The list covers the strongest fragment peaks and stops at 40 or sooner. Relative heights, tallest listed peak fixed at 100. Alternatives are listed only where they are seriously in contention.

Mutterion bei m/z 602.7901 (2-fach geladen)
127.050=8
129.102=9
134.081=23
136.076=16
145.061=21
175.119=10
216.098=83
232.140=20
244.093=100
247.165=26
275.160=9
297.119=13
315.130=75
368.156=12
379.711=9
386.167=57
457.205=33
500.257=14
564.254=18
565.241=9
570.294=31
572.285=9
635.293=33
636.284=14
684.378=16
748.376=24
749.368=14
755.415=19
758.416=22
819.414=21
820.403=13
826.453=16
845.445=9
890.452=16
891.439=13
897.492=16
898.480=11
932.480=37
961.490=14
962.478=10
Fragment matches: 175.12 (y1 +R); 232.14 (y2 +G); 564.25 (y5 +AM[Oxidation]N); 635.29 (y6 +A); 748.38 (y7 +L); 819.41 (y8 +A); 890.45 (y9 +A); 961.49 (y10 +A); 244.09 (b2 +[Carbamidomethyl]-DA); 315.13 (b3 +A); 386.17 (b4 +A); 457.21 (b5 +A); 570.29 (b6 +L); 500.26 (y5-CH4SO); 684.38 (y7-CH4SO); 755.42 (y8-CH4SO); 826.45 (y9-CH4SO); 897.49 (y10-CH4SO); 297.12 (b3-H2O); 368.16 (b4-H2O); 145.06 (a1); 216.10 (a2)
Leading candidate: [Carbamidomethyl]-DAAAALAAM[Oxidation]NGR (toss-up); D[Carbamidomethyl]AAAALAAM[Oxidation]NGR (long shot)
These differ only in where the modification sits.

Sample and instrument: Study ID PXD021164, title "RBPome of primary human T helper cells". The sample was prepared from Homo sapiens. Conditions of this sample: material: CD4+ T helper cells (TH0 culture); treatment: UV crosslinking; extract: oligo-dT RNA interactome capture eluate, RNase treated. Protease: trypsin. Fragmentation by HCD; spectra measured on Q Exactive HF.